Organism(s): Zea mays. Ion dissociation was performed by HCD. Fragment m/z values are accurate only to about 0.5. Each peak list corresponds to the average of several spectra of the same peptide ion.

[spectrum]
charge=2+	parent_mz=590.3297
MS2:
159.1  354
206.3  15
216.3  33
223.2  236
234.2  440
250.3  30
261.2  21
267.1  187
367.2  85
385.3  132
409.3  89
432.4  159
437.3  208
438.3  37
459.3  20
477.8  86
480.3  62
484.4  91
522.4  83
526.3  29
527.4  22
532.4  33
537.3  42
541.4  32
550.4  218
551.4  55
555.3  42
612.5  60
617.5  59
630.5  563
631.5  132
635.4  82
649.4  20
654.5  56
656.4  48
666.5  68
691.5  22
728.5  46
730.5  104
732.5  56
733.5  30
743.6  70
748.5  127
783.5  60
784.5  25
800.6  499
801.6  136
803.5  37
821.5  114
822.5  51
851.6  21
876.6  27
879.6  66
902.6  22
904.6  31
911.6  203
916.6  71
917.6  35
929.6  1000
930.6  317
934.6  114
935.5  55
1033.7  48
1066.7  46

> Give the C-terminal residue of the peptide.
K = lysine.

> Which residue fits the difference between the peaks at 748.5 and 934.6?
Gap of 186.1 observed, consistent with residue mass 186.1 for tryptophan (W).

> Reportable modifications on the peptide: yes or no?
Nope.

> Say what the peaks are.
- imm(W), 159.1
- a_2, 223.2
- a_4, 409.3
- y_3, 432.4
- b_4, 437.3
- b_4 M+1, 438.3
- a_5, 522.4
- b_5-H2O, 532.4
- b_5, 550.4
- b_5 M+1, 551.4
- y_5-H2O, 612.5
- y_5, 630.5
- y_5 M+1, 631.5
- b_7-H2O, 730.5
- y_6, 743.6
- b_7, 748.5
- y_7-NH3, 783.5
- y_7-NH3 M+1, 784.5
- y_7, 800.6
- y_7 M+1, 801.6
- y_8-H2O, 911.6
- b_8-H2O, 916.6
- b_8-H2O M+1, 917.6
- y_8, 929.6
- y_8 M+1, 930.6
- b_8, 934.6
- b_8 M+1, 935.5
- b_9, 1033.7
- y_9, 1066.7

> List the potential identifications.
{"IHEGLPTWVK": 0.99}

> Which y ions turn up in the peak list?
y3, y5, y6, y7, y8 and y9.

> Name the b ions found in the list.
b4, b5, b7, b8 and b9.